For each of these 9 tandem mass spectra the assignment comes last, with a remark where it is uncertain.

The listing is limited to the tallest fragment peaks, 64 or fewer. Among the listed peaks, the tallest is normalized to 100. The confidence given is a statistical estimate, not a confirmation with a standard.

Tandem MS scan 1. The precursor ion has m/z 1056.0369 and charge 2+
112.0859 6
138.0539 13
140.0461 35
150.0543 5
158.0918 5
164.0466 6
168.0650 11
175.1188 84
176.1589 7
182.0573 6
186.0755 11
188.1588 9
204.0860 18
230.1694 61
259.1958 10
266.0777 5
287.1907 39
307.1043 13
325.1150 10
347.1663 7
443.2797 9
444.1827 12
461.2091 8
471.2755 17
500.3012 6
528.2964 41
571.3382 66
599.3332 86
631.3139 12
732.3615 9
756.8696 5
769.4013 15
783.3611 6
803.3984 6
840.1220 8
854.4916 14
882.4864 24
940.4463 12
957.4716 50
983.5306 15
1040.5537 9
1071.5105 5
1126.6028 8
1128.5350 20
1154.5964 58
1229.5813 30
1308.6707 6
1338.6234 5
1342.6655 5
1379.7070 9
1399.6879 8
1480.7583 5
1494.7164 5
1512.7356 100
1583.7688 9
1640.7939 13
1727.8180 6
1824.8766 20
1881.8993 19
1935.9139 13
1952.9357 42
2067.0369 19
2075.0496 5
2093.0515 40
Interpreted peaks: y1 at 175.1188 | y3 at 347.1663 | y4 at 461.2091 | y6 at 631.3139 | y7 at 732.3615 | y8 at 803.3984 | y10 at 957.4716 | y11 at 1071.5105 | y12 at 1128.5350 | y13 at 1229.5813 | y14 at 1342.6655 | y15 at 1399.6879 | y16 at 1512.7356 | y16++ at 756.8696 | y17 at 1583.7688 | y18 at 1640.7939 | y19 at 1727.8180 | y20 at 1824.8766 | b1 at 287.1907 | b3 at 471.2755 | b4 at 528.2964 | b5 at 599.3332 | b7 at 769.4013 | b8 at 882.4864 | b9 at 983.5306 | b10 at 1040.5537 | b11 at 1154.5964 | b13 at 1308.6707 | b14 at 1379.7070 | b15 at 1480.7583 | y1-NH3 at 158.0918 | y4-NH3 at 444.1827 | y10-NH3 at 940.4463 | y16-H2O at 1494.7164 | a1 at 259.1958 | a3 at 443.2797 | a4 at 500.3012 | a5 at 571.3382 | a8 at 854.4916 | a11 at 1126.6028 | imm(R-NH3) at 112.0859 | tag ion at 230.1694
Matches:
1. (tmt)-GPSGAP(ox)GITGNPGATGINGDR	0.90

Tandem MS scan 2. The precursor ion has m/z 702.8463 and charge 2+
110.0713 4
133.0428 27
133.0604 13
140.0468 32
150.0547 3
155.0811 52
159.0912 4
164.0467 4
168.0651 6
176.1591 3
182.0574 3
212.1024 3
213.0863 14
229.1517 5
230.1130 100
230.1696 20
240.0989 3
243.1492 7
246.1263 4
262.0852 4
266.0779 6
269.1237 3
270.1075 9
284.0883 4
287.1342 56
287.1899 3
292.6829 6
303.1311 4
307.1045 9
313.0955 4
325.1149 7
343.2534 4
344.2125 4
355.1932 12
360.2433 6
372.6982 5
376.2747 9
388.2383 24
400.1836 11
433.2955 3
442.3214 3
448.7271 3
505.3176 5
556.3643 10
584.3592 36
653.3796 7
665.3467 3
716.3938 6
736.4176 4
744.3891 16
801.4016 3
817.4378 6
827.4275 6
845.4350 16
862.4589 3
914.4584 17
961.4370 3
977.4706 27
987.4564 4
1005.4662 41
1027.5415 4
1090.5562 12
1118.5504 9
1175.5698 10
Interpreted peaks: y1 at 133.0604 | y2 at 230.1130 | y3 at 287.1342 | b1 at 287.1899 | b2 at 388.2383 | b4 at 584.3592 | b5 at 744.3891 | b6 at 845.4350 | b7 at 1005.4662 | b8 at 1118.5504 | b9 at 1175.5698 | y2-H2O at 212.1024 | y2-NH3 at 213.0863 | y3-H2O at 269.1237 | y3-NH3 at 270.1075 | b6-H2O at 827.4275 | b7-H2O at 987.4564 | a2 at 360.2433 | a4 at 556.3643 | a5 at 716.3938 | a6 at 817.4378 | a7 at 977.4706 | a8 at 1090.5562 | int(GP) at 155.0811 | int(C(cam)T) at 262.0852 | imm(C(cam)) at 133.0428 | tag ion at 230.1696
Matches:
1. (tmt)-GTPVC(cam)TC(cam)IGPN	0.99

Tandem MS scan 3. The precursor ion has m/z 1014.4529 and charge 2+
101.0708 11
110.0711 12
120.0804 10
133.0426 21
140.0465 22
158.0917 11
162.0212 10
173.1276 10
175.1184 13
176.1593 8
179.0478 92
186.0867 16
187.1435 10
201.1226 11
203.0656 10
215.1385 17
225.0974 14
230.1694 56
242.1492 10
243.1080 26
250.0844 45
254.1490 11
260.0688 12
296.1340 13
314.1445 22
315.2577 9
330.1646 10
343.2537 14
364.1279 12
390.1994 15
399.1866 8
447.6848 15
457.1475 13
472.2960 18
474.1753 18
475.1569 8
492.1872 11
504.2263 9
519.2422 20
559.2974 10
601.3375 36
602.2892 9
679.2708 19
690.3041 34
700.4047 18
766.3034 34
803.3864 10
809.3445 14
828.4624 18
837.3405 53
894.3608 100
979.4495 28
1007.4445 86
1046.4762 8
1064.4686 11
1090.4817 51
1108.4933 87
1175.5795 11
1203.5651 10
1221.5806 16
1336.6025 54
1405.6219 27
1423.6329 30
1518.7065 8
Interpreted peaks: y1 at 179.0478 | y2 at 250.0844 | y3 at 364.1279 | y4 at 492.1872 | b1 at 390.1994 | b2 at 519.2422 | b3 at 679.2708 | b4 at 766.3034 | b5 at 837.3405 | b6 at 894.3608 | b7 at 1007.4445 | b8 at 1108.4933 | b9 at 1221.5806 | b10 at 1336.6025 | b11 at 1423.6329 | y4-H2O at 474.1753 | y4-NH3 at 475.1569 | b8-H2O at 1090.4817 | b9-H2O at 1203.5651 | b11-H2O at 1405.6219 | b12-H2O at 1518.7065 | a5 at 809.3445 | a7 at 979.4495 | int(NA-CO) at 158.0917 | int(SI-CO) at 173.1276 | int(NA) at 186.0867 | int(LT-CO) at 187.1435 | int(SI) at 201.1226 | int(DS) at 203.0656 | int(LT) at 215.1385 | int(IQ) at 242.1492 | int(QN) at 243.1080 | int(QNA) at 314.1445 | int(TLD) at 330.1646 | imm(Q) at 101.0708 | imm(C(cam)) at 133.0426 | tag ion at 230.1694
Matches:
1. (tmt)-C(cam)EC(cam)SAGLTLDSIQNAC(cam)	0.99

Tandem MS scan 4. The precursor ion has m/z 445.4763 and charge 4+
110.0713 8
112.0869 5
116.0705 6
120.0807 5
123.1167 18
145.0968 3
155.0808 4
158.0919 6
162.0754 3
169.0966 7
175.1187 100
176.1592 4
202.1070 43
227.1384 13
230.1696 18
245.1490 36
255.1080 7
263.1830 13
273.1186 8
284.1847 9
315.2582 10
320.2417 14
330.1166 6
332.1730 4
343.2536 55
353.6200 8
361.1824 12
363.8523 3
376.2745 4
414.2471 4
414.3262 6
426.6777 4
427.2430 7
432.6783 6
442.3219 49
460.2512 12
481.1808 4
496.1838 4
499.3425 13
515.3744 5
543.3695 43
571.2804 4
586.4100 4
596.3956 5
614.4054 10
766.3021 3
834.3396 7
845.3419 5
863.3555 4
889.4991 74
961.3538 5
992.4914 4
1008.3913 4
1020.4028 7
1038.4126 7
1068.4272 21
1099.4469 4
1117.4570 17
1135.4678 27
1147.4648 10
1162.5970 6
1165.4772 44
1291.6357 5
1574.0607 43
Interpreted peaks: y1 at 175.1187 | y3 at 361.1824 | y4 at 460.2512 | y10 at 1068.4272 | y11 at 1165.4772 | b1 at 343.2536 | b2 at 442.3219 | b3 at 543.3695 | b4 at 614.4054 | y1-NH3 at 158.0919 | y2-NH3 at 273.1186 | y8-H2O++ at 432.6783 | y11-H2O at 1147.4648 | b4-H2O at 596.3956 | a1 at 315.2582 | a2 at 414.3262 | a3 at 515.3744 | a4 at 586.4100 | int(PG) at 155.0808 | int(AP) at 169.0966 | imm(R-NH3) at 112.0869 | tag ion at 230.1696
Matches:
1. (tmt)-LVTAPGESPAEVADR, carrying a calcium ion in place of two protons (+37.947 Da) at an undetermined site	0.90

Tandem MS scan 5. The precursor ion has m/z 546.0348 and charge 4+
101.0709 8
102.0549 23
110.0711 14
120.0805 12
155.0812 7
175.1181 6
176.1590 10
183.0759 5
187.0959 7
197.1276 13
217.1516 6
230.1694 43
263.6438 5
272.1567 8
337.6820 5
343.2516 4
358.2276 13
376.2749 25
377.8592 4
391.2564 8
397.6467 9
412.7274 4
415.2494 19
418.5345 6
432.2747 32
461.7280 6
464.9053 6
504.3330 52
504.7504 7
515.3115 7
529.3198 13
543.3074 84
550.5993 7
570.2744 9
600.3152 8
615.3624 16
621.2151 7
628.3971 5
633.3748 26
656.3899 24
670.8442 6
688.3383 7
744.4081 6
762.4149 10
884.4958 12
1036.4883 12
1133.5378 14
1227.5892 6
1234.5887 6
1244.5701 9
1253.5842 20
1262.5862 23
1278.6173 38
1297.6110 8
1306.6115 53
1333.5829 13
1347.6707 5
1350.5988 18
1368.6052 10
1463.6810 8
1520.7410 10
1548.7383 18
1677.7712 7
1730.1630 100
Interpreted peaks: y1 at 376.2749 | y2++ at 217.1516 | y3 at 504.3330 | y4 at 633.3748 | y5 at 762.4149 | y8++ at 570.2744 | y10 at 1297.6110 | b1 at 358.2276 | b2 at 415.2494 | b3 at 543.3074 | b4 at 656.3899 | b6 at 884.4958 | b10 at 1306.6115 | b12 at 1548.7383 | b13 at 1677.7712 | y4-H2O at 615.3624 | y5-H2O at 744.4081 | a3 at 515.3115 | a4 at 628.3971 | a10 at 1278.6173 | a12 at 1520.7410 | imm(Q) at 101.0709 | imm(E) at 102.0549 | tag ion at 230.1694
Matches:
1. (tmt)-QGQLLDGTPELEEAGK(tmt) with a potassium ion in place of a proton (+37.956 Da) (unlocalised)	0.90

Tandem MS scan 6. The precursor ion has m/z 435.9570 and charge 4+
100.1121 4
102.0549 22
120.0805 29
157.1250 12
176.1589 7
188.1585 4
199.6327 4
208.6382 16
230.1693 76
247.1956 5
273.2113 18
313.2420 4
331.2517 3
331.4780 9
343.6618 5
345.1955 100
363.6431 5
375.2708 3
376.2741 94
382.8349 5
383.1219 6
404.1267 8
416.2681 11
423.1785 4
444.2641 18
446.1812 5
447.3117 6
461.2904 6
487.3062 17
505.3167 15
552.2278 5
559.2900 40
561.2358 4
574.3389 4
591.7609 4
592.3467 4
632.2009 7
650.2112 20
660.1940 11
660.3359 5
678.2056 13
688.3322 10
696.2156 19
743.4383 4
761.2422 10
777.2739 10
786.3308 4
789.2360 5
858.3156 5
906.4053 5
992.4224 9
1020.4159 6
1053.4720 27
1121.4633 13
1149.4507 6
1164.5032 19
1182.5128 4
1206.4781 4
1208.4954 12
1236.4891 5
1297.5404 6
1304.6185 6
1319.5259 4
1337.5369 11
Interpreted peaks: y1 at 376.2741 | y2 at 505.3167 | y3 at 592.3467 | y5 at 906.4053 | y6 at 1053.4720 | y7 at 1182.5128 | y7++ at 591.7609 | y8 at 1297.5404 | b1 at 345.1955 | b2 at 444.2641 | b3 at 559.2900 | b4 at 688.3322 | b7 at 1149.4507 | b8 at 1236.4891 | y2-H2O at 487.3062 | y3-H2O at 574.3389 | y7-H2O at 1164.5032 | a2 at 416.2681 | a4 at 660.3359 | a7 at 1121.4633 | a8 at 1208.4954 | imm(E) at 102.0549 | imm(F) at 120.0805 | tag ion at 230.1693
Matches:
1. (tmt)-DVDEFFESEK(tmt) with a calcium ion in place of two protons (+37.947 Da) (unlocalised)	0.90

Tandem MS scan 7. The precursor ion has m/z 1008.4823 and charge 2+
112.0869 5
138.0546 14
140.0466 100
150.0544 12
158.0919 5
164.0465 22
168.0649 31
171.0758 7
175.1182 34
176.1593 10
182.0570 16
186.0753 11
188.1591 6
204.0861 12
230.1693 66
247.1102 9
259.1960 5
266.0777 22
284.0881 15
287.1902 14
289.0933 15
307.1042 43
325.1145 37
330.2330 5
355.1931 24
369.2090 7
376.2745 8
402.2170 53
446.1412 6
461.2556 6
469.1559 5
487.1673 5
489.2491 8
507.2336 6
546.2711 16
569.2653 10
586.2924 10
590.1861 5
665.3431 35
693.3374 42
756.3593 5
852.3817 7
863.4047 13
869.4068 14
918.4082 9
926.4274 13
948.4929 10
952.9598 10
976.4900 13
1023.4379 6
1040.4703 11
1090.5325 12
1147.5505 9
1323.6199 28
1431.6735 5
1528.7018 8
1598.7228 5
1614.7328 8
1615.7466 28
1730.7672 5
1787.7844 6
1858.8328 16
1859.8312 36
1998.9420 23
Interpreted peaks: y1 at 175.1182 | y5 at 586.2924 | y7 at 756.3593 | y8 at 869.4068 | y9 at 926.4274 | y10 at 1040.4703 | y13 at 1323.6199 | y16 at 1614.7328 | b1 at 287.1902 | b2 at 402.2170 | b3 at 489.2491 | b4 at 546.2711 | b5 at 693.3374 | b7 at 863.4047 | b8 at 976.4900 | b9 at 1090.5325 | b10 at 1147.5505 | y1-NH3 at 158.0919 | y5-NH3 at 569.2653 | y8-NH3 at 852.3817 | y10-NH3 at 1023.4379 | a1 at 259.1960 | a3 at 461.2556 | a5 at 665.3431 | a8 at 948.4929 | imm(R-NH3) at 112.0869 | tag ion at 230.1693
Matches:
1. (tmt)-GDSGFP(ox)GINGP(ox)P(ox)GP(ox)P(ox)GQR	0.75

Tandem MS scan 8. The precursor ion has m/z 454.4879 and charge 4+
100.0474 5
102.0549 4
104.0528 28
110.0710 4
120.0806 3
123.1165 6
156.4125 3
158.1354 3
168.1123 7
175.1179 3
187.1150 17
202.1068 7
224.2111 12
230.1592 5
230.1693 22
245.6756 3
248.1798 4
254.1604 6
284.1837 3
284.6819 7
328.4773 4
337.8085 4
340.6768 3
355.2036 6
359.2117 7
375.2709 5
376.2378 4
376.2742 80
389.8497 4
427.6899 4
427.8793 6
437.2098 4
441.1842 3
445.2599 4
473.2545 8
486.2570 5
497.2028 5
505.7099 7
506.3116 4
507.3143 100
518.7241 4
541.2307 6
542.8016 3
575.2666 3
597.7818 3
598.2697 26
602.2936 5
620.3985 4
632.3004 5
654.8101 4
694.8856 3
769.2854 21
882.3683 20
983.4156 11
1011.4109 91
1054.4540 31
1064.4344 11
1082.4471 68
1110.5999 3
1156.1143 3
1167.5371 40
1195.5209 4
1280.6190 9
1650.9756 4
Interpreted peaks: y1 at 376.2742 | y2 at 507.3143 | y2++ at 254.1604 | y3 at 620.3985 | b1 at 359.2117 | b2 at 473.2545 | b3 at 602.2936 | b4 at 769.2854 | b5 at 882.3683 | b6 at 1011.4109 | b7 at 1082.4471 | b8 at 1195.5209 | b7-H2O at 1064.4344 | a2 at 445.2599 | a6 at 983.4156 | a7 at 1054.4540 | a8 at 1167.5371 | imm(E) at 102.0549 | imm(M) at 104.0528 | tag ion at 230.1693
Matches:
1. (tmt)-ENEELEALIMK(tmt), carrying a calcium ion in place of two protons (+37.947 Da) at an undetermined site	0.90

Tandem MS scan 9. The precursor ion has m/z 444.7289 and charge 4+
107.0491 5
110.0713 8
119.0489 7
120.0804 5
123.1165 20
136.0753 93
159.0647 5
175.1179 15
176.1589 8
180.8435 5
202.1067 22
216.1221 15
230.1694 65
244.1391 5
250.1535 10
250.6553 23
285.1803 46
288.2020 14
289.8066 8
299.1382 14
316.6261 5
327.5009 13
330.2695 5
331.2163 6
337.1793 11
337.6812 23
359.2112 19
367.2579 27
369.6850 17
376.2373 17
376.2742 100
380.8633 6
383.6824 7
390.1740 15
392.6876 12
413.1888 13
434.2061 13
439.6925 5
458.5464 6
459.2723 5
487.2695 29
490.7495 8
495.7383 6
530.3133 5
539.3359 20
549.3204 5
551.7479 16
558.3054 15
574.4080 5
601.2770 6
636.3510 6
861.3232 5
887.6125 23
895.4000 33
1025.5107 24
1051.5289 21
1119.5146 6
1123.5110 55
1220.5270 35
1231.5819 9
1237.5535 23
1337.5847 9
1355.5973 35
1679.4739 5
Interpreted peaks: y1 at 376.2742 | y2 at 539.3359 | y7 at 1119.5146 | b1 at 359.2112 | b2 at 487.2695 | b3 at 558.3054 | b6 at 895.4000 | b8 at 1123.5110 | b9 at 1237.5535 | y3-NH3 at 636.3510 | y7-NH3++ at 551.7479 | y8-NH3++ at 601.2770 | b9-NH3 at 1220.5270 | a1 at 331.2163 | a2 at 459.2723 | a3 at 530.3133 | imm(Y) at 136.0753 | tag ion at 230.1694
Matches:
1. (tmt)-EQAVAEIDNYK(tmt) with a calcium ion in place of two protons (+37.947 Da) (unlocalised)	0.90

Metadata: The sample originates from Nematostella vectensis. Mesoglea decellularized with N-lauryl-sarcosinate and water washes; proteins solubilized in 1 M DTT at 90 °C, TCA precipitated, SP3 trypsin digestion, TMT10plex labelling pooled as TMT9plex, offline high pH RP fractionation, LC-MS/MS on Q Exactive. Proteins were subjected to digestion with trypsin. Source instrument: Q Exactive.